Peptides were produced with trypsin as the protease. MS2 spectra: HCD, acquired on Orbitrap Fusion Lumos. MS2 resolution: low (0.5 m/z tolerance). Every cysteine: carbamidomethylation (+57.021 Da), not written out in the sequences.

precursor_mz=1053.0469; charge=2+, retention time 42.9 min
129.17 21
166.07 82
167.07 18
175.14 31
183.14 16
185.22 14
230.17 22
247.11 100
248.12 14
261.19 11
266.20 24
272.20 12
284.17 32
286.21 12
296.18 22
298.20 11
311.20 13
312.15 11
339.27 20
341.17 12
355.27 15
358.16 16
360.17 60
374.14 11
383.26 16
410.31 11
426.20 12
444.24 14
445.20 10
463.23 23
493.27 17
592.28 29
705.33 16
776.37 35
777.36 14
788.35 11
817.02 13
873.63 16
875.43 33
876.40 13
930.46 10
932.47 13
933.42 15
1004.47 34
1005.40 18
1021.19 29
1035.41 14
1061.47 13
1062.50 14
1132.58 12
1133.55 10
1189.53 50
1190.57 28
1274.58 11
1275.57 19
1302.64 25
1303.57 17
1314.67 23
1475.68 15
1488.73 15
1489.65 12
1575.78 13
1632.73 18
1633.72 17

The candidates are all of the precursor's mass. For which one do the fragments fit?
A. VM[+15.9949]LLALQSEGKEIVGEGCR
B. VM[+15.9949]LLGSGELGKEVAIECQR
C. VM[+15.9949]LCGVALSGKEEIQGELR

Result: B, VM[+15.9949]LLGSGELGKEVAIECQR. Compare the matched b and y ions: 7 for A, 19 for B and 7 for C.

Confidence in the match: 0.90
Fragment ions: y1 = 175.14, y3 = 463.23, y4 = 592.28, y5 = 705.33, y6 = 776.37, y7 = 875.43, y8 = 1004.47, y9 = 1132.58, y10 = 1189.53, y11 = 1302.64, y13 = 1488.73, y14 = 1575.78, y14(2+) = 788.35, y15 = 1632.73, y15(2+) = 817.02, y16(2+) = 873.63, y17(2+) = 930.46, b2 = 247.11, b3 = 360.17, y2-NH3 = 286.21, y6 iso1 = 777.36, y7 iso1 = 876.40, y8 iso1 = 1005.40, y9 iso1 = 1133.55, y10 iso1 = 1190.57, y11 iso1 = 1303.57, y13 iso1 = 1489.65, y15 iso1 = 1633.72